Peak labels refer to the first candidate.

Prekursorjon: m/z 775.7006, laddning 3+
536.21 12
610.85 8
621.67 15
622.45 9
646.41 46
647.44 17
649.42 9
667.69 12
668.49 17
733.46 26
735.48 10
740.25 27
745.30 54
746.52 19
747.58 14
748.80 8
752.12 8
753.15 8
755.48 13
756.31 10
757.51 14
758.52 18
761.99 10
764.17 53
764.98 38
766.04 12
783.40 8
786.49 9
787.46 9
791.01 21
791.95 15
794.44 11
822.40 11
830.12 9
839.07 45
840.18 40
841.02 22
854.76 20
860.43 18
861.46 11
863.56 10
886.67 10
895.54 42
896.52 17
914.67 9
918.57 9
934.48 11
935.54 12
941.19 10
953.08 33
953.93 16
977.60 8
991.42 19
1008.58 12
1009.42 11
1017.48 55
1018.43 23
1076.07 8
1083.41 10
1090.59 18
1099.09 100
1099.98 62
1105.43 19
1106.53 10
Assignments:
y5: 646.41
y6 +V: 745.30
y7 +D: 860.43
y8 +M: 991.42
y9 +N: 1105.43
y10^2 +H: 621.67
y13^2 +PST: 764.17
y14^2 +C[Methylthio]: 839.07
y15^2 +I: 895.54
y16^2 +D: 953.08
y17^2 +E: 1017.48
y18^2 +Y: 1099.09
b4: 536.21
b9: 1083.41
b10^2 +H: 610.85
b11^2 +N: 667.69
b12^2 +M: 733.46
b13^2 +D: 791.01
b18^2: 1076.07
y5+i: 647.44
y7+i: 861.46
y9+i: 1106.53
Matches:
#1 KYEDIC[Methylthio]PSTHNMDVPFVKR [high, 99%]
Matched intensity: 50%; Protein match: Eukaryotic translation initiation factor 5A (BEMITA_LOCUS852, A0A9P0A196); Species: Bemisia tabaci; Stretches of unproven order: P7-T9, P15-K18

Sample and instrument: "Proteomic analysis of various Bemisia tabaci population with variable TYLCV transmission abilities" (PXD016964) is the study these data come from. The analysed material came from Bemisia tabaci. Conditions of this sample: material: whole adult insects; medium: cotton seedlings. Peptides were produced with trypsin as the protease. MS instrument: LTQ Orbitrap Velos. Fragment tolerance: 0.5 m/z.